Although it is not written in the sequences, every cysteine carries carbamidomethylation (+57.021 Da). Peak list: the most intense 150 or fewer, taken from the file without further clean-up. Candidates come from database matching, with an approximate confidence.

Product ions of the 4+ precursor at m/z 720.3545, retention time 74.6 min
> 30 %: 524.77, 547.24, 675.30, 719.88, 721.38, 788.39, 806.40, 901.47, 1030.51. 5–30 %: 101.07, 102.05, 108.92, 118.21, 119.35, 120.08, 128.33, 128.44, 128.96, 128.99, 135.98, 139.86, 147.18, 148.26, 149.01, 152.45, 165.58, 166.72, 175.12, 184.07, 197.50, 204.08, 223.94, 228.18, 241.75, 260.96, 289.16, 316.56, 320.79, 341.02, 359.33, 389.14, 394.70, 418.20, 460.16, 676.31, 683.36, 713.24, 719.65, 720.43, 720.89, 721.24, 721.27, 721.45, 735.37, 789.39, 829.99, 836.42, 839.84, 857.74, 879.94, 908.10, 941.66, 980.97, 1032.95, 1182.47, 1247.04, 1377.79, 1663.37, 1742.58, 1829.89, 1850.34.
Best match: (carb)-LTKDFSALESQLQDTQELLQEENR
ID confidence: 99%
Chemical formula: C121H196N34O47; Mass error: -3.6 ppm; Protein match: Myosin-9 (MYH9, P35579); Taxon: Homo sapiens; Observed mass: 2877.389 Da; Order not shown by the fragments: T2-S6, L8-E9, S10-Q16
Peak annotations: immonium Q at 101.07; immonium E at 102.05; immonium F at 120.08; y(1) at 175.12; y(2) at 289.16; y(6)^2+ at 394.70; y(3) at 418.20; b(9)^2+ at 524.77; y(4) at 547.24; y(5) at 675.30; y(5) isotope at 676.31; b(6) at 735.37; y(6) at 788.39; y(6) isotope at 789.39; b(7) at 806.40; y(7) at 901.47; y(23)^3+ at 908.10; b(17)-NH3^2+ at 980.97; y(8) at 1030.51

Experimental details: The sample under study is from Homo sapiens. Experimental condition: clinical group: histologically normal; time: adult; material: lung; extract: SDS-PAGE gel protein fractionation; method: gel fractionation, LTQ Orbitrap Velos; fraction: 07. Peptides were generated by digestion with trypsin. Fragmentation type: HCD.